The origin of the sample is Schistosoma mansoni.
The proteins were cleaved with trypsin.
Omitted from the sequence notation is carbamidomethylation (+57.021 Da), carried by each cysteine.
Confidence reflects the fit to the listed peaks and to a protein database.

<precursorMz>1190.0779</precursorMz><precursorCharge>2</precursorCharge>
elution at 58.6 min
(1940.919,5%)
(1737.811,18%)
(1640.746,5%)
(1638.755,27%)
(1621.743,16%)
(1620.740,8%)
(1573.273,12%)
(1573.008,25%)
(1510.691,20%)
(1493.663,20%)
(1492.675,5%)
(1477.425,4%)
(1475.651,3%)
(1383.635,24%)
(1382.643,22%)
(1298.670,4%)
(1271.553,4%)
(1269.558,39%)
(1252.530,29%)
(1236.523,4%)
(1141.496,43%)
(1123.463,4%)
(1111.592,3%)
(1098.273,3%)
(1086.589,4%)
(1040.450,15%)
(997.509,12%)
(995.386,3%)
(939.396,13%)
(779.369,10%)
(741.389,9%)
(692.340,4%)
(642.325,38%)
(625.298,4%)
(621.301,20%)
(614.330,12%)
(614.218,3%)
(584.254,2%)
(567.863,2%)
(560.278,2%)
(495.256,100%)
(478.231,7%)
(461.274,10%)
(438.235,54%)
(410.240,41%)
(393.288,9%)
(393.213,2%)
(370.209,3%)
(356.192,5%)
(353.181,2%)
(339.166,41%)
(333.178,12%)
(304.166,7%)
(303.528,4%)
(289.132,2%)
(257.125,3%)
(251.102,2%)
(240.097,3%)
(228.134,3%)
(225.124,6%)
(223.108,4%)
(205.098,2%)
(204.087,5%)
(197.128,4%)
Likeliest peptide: (pyro)-QLNVGFVQQIQTTCSACKGEK
Assignment confidence: near certain
PTMs: cyclisation to pyroglutamate on the N-terminus
Calculated mass: 2378.1359 Da
Matched intensity: 85%
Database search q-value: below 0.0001
Source protein: Putative hsp40, subfamily A, members 1,2,4 (G4V805)
Residues: 164-184
Observed mass: 2378.141 Da
Residues the ladder does not order: Q1-L2, G19-K21
Identified fragments:
(1940.919,5%) n/a
(1737.811,18%) y15
(1640.746,5%) n/a
(1638.755,27%) y14
(1621.743,16%) y14-NH3
(1620.740,8%) y14-H2O
(1573.273,12%) n/a
(1573.008,25%) n/a
(1510.691,20%) y13
(1493.663,20%) y13-NH3
(1492.675,5%) y13-H2O
(1477.425,4%) n/a
(1475.651,3%) n/a
(1383.635,24%) y12+i
(1382.643,22%) y12
(1298.670,4%) n/a
(1271.553,4%) n/a
(1269.558,39%) y11
(1252.530,29%) y11-NH3
(1236.523,4%) n/a
(1141.496,43%) y10
(1123.463,4%) n/a
(1111.592,3%) n/a
(1098.273,3%) n/a
(1086.589,4%) n/a
(1040.450,15%) y9
(997.509,12%) b9
(995.386,3%) n/a
(939.396,13%) y8
(779.369,10%) y7
(741.389,9%) b7
(692.340,4%) y6
(642.325,38%) b6
(625.298,4%) b6-NH3
(621.301,20%) y5
(614.330,12%) a6
(614.218,3%) n/a
(584.254,2%) n/a
(567.863,2%) n/a
(560.278,2%) n/a
(495.256,100%) b5
(478.231,7%) b5-NH3
(461.274,10%) y4
(438.235,54%) b4
(410.240,41%) a4
(393.288,9%) n/a
(393.213,2%) n/a
(370.209,3%) internal QQI
(356.192,5%) internal VQQ
(353.181,2%) n/a
(339.166,41%) b3
(333.178,12%) y3
(304.166,7%) internal VGF
(303.528,4%) n/a
(289.132,2%) internal CK
(257.125,3%) internal QQ
(251.102,2%) n/a
(240.097,3%) n/a
(228.134,3%) internal LN
(225.124,6%) b2
(223.108,4%) n/a
(205.098,2%) internal GF
(204.087,5%) n/a
(197.128,4%) a2